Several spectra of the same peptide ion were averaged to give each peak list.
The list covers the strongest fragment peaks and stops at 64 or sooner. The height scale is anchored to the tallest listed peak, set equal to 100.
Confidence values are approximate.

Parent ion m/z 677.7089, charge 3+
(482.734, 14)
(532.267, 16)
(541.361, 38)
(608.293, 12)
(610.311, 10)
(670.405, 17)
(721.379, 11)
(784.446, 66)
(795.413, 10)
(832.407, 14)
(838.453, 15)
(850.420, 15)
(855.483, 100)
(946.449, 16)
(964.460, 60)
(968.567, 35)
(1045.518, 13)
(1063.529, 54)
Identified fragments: 541.361 -> y(5); 670.405 -> y(6); 784.446 -> y(7); 855.483 -> y(8); 968.567 -> y(9); 608.293 -> b(5); 721.379 -> b(6); 850.420 -> b(7); 964.460 -> b(8); 482.734 -> b(8)^2+; 1063.529 -> b(9); 532.267 -> b(9)^2+; 832.407 -> b(7)-H2O; 946.449 -> b(8)-H2O; 1045.518 -> b(9)-H2O
Match: ELLDHLENVLANEPVVVK (99%)
Molecular formula: C91H151N23O29
Calculated mass: 2030.1048 Da
Backbone bonds with an ion: 9 of 17
Stretches of unproven order: E1-H5, P14-K18

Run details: In terms of species, the sample is from Zea mays. MS2 fragmentation method: CID.